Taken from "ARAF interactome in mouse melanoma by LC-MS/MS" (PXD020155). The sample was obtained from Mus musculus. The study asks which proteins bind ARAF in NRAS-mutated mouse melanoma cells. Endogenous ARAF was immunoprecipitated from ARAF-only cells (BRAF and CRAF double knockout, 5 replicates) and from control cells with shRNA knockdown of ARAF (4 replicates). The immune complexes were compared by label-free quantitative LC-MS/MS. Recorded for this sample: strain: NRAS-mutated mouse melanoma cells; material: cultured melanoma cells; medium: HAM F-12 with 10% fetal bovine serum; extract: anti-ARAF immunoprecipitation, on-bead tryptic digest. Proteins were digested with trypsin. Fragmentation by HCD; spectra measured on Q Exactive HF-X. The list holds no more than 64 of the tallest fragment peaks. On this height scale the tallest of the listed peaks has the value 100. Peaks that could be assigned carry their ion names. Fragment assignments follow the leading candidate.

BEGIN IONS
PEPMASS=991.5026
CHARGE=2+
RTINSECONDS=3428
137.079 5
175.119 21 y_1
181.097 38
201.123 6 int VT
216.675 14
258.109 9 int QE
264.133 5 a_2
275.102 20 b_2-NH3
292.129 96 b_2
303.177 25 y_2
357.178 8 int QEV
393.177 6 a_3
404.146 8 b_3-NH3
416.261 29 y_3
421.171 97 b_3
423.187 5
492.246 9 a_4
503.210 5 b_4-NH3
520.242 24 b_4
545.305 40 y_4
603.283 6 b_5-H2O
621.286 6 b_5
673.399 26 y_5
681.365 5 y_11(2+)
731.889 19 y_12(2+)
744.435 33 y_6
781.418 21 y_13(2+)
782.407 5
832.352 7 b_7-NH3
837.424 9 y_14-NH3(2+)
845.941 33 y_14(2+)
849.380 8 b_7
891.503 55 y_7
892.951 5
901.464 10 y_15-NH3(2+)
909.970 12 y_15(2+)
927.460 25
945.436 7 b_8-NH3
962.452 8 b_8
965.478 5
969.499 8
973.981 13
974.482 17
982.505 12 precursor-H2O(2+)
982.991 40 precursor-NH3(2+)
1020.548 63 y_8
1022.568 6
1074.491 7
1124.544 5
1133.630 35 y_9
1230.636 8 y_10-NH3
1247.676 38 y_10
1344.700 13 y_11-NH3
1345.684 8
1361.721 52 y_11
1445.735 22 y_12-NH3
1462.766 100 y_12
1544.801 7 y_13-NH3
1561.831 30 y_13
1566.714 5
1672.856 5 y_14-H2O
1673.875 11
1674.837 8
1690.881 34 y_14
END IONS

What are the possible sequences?
1. YQEVTNNLEFAKELQR	very high